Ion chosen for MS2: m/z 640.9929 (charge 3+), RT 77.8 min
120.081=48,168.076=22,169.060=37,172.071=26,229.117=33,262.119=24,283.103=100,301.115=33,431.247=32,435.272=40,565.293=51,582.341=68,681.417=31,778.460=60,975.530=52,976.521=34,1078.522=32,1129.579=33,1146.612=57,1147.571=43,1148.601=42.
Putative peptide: EGNFDLVGNNT[Dehydrated]PVFFIR (85%)
Monoisotopic mass: 1919.9530 Da
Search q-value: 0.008
Identified fragments:
b3-H2O+	283.103
y4+	582.341
y6+	778.460
y10+	1146.612
y8+	975.530
y10-NH3++	565.293
F immonium	120.081
y3+	435.272
b2-H2O+	169.060
y10-NH3+	1129.579
int DL	229.117
b3+	301.115
y7++	431.247
y5+	681.417
int GN	172.071
int NF	262.119

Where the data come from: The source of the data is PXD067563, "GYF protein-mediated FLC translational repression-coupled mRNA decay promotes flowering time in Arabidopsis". Organism: Arabidopsis thaliana. Sample conditions: material: seedlings; time: 1 week old; genotype: gyf-1 complemented with pGYF1-GYF1-GFP; treatment: GFP-Trap pull-down; extract: GFP-Trap immunoprecipitate, on-bead digest. Peptides were produced with trypsin as the protease. The instrument was Orbitrap Eclipse, and the fragmentation method was HCD.